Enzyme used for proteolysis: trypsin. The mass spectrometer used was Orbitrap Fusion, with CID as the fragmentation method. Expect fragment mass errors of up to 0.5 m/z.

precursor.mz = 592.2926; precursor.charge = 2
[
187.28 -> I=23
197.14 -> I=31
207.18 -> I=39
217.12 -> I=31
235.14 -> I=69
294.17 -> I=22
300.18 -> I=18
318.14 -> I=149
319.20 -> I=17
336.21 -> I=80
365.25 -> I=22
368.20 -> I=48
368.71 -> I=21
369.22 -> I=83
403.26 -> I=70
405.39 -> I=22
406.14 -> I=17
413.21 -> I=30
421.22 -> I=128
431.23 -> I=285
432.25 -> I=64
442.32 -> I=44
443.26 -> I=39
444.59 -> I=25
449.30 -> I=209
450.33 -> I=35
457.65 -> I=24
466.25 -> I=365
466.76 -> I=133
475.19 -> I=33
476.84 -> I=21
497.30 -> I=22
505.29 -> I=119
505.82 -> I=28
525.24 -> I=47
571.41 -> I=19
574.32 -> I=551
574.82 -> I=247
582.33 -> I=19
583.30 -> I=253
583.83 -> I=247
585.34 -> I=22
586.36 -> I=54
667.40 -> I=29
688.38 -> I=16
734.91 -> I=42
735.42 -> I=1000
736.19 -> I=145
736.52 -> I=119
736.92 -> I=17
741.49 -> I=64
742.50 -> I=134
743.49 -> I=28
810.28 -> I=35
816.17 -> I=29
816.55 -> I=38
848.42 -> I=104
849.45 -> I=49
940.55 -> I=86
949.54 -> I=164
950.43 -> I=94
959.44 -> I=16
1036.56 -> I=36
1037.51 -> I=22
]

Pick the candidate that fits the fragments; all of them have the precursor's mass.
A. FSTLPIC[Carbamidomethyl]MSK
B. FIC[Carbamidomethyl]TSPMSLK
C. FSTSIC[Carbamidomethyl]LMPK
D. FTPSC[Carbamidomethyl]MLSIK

Choice A (FSTLPIC[Carbamidomethyl]MSK).

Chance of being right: 99%
Ions assigned: 207.18 = a2, 235.14 = b2, 318.14 = b3-H2O, 336.21 = b3, 365.25 = y3, 368.20 = y6++, 421.22 = a4, 431.23 = b4-H2O, 449.30 = b4, 450.33 = b4 isotope, 466.25 = y8-H2O++, 525.24 = y4, 583.30 = precursor-H2O++, 735.42 = y6, 848.42 = y7, 849.45 = y7 isotope, 949.54 = y8, 1036.56 = y9, 1037.51 = b9